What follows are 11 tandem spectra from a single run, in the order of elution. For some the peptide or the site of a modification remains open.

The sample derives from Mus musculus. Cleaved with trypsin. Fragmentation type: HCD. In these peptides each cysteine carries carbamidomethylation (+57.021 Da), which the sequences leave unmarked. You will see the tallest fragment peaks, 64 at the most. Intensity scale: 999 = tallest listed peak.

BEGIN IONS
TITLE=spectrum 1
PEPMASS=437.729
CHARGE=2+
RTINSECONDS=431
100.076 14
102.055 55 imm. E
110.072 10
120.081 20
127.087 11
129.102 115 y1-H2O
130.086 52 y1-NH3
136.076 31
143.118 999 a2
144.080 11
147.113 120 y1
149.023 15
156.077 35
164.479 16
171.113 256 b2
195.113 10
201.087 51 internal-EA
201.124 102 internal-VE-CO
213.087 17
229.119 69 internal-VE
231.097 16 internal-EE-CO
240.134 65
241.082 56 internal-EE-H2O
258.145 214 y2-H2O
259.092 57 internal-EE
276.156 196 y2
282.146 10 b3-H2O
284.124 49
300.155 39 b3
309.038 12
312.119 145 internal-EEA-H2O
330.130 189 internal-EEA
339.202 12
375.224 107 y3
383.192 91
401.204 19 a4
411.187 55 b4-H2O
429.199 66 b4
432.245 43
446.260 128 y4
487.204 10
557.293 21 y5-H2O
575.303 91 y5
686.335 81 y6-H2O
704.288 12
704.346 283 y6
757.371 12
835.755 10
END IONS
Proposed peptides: {"AVEEAVEK": "99%"}
Theoretical neutral mass: 873.4444 Da
Share of listed intensity explained: 88%

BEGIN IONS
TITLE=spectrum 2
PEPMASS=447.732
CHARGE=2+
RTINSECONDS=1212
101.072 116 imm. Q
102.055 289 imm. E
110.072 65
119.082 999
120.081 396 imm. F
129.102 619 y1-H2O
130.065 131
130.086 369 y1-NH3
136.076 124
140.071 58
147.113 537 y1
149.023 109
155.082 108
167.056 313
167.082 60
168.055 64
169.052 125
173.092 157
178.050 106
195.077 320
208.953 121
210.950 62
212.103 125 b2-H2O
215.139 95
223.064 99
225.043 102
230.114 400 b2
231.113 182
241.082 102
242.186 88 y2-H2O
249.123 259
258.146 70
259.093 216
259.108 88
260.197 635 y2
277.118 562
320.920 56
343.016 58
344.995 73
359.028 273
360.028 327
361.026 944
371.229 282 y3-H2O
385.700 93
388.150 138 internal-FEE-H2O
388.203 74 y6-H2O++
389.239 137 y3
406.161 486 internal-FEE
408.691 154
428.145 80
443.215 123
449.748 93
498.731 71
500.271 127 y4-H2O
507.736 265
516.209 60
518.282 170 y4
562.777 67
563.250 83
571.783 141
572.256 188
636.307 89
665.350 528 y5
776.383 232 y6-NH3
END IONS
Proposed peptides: {"TQFEELK": "99%"}
Theoretical neutral mass: 893.4494 Da
Share of listed intensity explained: 42%

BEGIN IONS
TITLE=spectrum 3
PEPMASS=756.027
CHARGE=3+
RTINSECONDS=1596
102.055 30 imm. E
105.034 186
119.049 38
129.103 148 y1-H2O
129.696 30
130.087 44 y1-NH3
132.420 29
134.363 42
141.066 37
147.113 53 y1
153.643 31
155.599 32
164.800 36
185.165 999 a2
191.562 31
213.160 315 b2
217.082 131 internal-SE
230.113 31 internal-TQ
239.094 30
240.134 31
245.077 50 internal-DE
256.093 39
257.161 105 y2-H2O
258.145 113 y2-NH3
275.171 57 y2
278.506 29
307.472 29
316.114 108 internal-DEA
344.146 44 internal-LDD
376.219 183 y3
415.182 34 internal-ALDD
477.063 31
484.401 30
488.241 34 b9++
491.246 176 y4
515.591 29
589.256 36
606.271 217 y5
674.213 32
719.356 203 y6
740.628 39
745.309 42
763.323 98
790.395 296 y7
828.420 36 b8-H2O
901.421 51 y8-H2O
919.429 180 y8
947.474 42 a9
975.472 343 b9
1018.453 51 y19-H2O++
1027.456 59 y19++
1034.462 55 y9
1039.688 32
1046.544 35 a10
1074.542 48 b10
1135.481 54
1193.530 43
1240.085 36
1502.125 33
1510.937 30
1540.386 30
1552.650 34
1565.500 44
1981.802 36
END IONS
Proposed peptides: {"VITSDRSSEVGTDEALDDTQK": "99%"}
Theoretical neutral mass: 2265.0608 Da
Share of listed intensity explained: 76%

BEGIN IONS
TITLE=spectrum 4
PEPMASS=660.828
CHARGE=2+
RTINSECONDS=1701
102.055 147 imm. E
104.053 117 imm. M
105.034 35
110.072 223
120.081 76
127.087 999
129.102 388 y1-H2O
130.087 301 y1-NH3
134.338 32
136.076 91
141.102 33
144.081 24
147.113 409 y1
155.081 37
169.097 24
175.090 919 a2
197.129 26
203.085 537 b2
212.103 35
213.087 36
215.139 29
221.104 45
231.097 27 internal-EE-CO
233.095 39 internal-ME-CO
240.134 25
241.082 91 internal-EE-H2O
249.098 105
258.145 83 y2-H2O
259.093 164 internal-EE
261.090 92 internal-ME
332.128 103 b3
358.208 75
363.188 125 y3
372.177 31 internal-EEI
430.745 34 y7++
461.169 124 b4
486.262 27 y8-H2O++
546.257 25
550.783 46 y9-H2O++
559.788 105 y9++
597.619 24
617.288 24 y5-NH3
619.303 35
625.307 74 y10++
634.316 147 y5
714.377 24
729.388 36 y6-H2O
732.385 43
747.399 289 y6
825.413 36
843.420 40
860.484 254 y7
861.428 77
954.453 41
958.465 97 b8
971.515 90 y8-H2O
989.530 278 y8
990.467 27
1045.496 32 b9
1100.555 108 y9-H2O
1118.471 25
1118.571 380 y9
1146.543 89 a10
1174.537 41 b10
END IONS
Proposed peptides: {"AMEEILRDSEK": "99%"}
Theoretical neutral mass: 1319.6391 Da
Share of listed intensity explained: 71%

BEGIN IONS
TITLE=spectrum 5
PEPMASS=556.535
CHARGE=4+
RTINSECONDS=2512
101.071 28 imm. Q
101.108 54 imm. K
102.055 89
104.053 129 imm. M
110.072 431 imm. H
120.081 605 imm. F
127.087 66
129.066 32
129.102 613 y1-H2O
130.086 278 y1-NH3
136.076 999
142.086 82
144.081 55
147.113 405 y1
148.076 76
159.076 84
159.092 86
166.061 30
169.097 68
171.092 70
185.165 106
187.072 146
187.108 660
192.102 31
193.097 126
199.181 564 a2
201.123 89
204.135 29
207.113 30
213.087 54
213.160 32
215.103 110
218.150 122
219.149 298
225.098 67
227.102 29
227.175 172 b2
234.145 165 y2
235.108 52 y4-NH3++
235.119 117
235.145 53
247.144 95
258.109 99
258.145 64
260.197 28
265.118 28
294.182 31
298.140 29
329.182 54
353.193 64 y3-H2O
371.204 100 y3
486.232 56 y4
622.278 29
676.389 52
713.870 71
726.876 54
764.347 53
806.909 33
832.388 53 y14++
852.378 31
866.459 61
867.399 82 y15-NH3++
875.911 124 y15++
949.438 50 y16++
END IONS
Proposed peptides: {"IIVFSACRMPPSHQLDHSK": "90%"}
Theoretical neutral mass: 2222.1089 Da
Share of listed intensity explained: 46%

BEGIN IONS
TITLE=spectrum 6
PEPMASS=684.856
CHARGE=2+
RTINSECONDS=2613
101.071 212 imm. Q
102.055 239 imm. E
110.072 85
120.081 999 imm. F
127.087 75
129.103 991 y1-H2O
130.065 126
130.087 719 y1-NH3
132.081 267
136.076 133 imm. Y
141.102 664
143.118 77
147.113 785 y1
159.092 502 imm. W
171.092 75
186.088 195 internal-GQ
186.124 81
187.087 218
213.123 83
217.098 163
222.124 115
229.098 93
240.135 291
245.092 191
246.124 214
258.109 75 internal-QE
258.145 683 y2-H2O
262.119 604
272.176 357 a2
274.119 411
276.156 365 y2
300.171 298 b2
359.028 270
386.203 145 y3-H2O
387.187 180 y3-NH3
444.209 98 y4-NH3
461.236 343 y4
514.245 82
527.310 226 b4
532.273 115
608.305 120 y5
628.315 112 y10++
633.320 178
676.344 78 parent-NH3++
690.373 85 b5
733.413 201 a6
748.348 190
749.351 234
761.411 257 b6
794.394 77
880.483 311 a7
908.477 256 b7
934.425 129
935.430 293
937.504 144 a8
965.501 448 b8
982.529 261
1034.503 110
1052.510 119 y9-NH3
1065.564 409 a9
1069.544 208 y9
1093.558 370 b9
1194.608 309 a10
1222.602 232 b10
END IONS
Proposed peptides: {"LWARYAFGQEK": "99%"}
Theoretical neutral mass: 1367.6986 Da
Share of listed intensity explained: 66%

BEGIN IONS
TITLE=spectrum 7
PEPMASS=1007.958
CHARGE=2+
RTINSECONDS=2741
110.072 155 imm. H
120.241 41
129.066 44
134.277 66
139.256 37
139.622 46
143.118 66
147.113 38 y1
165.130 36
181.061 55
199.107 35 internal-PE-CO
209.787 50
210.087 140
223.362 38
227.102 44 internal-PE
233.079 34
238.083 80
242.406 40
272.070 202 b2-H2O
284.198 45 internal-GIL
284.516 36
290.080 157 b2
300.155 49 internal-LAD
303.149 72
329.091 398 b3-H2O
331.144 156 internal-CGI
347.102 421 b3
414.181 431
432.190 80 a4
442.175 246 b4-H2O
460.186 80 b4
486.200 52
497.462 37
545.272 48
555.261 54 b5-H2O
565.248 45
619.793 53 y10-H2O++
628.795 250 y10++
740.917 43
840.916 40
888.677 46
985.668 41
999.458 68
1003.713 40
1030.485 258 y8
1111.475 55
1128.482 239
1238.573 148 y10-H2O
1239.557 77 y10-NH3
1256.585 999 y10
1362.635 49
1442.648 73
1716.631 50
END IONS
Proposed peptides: {"ECGILADPEGPFRECHK": "90%"}
Theoretical neutral mass: 2013.9037 Da
Share of listed intensity explained: 64%

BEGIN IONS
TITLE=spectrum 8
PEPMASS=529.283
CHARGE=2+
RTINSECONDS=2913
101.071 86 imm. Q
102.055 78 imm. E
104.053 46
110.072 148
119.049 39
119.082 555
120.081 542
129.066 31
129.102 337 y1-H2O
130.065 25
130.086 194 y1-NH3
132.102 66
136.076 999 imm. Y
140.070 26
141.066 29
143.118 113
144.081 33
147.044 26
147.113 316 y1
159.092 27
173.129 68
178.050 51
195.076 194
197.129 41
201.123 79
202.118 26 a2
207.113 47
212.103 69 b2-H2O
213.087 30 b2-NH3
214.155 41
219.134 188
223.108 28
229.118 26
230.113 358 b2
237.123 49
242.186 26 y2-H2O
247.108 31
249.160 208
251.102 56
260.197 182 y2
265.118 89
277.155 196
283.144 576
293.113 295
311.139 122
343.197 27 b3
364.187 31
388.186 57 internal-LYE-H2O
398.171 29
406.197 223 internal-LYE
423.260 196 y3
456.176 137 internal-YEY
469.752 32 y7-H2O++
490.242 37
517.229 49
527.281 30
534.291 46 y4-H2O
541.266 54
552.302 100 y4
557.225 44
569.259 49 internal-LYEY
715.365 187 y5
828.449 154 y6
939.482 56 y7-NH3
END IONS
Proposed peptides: {"TQLYEYLK": "99%"}
Theoretical neutral mass: 1056.5492 Da
Share of listed intensity explained: 48%

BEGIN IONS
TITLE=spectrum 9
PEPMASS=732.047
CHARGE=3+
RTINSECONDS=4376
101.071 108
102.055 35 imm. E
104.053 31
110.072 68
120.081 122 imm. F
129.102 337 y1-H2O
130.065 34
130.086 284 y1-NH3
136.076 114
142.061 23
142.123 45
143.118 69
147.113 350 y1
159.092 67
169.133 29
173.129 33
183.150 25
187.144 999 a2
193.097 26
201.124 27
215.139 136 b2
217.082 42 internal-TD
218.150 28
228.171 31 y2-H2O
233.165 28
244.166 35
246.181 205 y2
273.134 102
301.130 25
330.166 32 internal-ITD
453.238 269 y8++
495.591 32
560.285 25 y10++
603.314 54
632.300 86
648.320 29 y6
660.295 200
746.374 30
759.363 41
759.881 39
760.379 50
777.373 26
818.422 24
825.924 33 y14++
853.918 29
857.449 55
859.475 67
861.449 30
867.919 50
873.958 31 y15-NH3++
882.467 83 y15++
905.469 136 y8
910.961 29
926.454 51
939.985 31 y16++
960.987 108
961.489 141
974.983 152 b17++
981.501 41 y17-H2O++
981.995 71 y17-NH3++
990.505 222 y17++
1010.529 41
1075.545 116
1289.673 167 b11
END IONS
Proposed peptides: {"TITDLFLRDVDTRGESEVK": "99%"}
Theoretical neutral mass: 2193.1277 Da
Share of listed intensity explained: 64%

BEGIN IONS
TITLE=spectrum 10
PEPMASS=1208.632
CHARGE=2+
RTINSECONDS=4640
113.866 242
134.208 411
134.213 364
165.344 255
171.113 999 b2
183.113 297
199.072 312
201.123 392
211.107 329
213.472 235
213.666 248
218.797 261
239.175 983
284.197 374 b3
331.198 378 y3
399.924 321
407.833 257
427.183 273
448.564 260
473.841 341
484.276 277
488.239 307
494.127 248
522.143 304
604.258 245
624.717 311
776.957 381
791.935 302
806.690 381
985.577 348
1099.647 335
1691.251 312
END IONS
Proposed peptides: {"VALIGSPVDLTYRYDHLGDSPK": "60%", "something unlisted": "40%"}

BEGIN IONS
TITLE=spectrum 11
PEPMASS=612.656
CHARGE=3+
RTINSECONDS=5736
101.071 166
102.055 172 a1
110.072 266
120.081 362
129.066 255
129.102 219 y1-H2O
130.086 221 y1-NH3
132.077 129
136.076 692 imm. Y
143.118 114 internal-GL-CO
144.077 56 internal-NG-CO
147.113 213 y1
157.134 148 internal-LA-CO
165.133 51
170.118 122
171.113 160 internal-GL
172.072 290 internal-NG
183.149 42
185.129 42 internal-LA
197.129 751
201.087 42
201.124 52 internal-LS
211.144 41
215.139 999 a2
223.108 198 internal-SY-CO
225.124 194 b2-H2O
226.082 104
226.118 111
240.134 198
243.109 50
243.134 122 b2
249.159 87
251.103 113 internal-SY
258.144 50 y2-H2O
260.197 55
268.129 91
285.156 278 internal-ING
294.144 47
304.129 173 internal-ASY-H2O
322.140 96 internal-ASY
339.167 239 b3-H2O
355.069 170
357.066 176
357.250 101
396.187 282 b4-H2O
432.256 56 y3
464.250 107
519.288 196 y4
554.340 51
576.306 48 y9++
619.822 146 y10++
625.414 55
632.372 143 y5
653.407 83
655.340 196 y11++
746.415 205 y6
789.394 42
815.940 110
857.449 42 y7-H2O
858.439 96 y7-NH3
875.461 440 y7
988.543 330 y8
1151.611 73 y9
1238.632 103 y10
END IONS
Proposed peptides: {"EINGLASYLENLSREK": "99%"}
Theoretical neutral mass: 1834.9425 Da
Share of listed intensity explained: 65%